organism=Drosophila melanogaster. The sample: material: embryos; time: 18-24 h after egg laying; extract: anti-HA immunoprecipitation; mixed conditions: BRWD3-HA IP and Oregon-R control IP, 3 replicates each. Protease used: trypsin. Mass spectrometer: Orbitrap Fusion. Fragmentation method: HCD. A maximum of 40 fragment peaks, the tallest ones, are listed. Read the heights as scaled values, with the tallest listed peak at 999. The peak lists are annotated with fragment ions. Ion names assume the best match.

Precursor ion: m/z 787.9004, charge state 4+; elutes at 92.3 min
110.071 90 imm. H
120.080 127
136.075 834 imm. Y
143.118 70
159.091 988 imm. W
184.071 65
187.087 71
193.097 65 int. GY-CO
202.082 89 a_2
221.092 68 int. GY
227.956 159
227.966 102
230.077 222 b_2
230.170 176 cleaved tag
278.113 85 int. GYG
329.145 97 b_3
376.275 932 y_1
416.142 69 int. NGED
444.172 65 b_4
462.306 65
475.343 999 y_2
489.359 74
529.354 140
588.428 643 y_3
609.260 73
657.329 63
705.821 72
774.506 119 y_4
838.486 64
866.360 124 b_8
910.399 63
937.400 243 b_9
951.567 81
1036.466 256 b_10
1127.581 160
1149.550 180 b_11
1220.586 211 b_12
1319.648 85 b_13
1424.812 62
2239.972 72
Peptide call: NDVDGLDHAVLAVGYGSINGEDYWLVK(tmt) [confident]
PTMs: a TMT 6/10/11-plex tag on K27; Elemental formula: C139[13C]4H215N34[15N]O45; Calculated mass: 3147.5716 Da; Precursor error: +0.3 ppm; Matched intensity: 81%; Backbone bonds with an ion: 13 of 26; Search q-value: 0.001; Source protein: 26-29kD-proteinase (CtsK1, Q9V3U6); Protein's organism: Drosophila melanogaster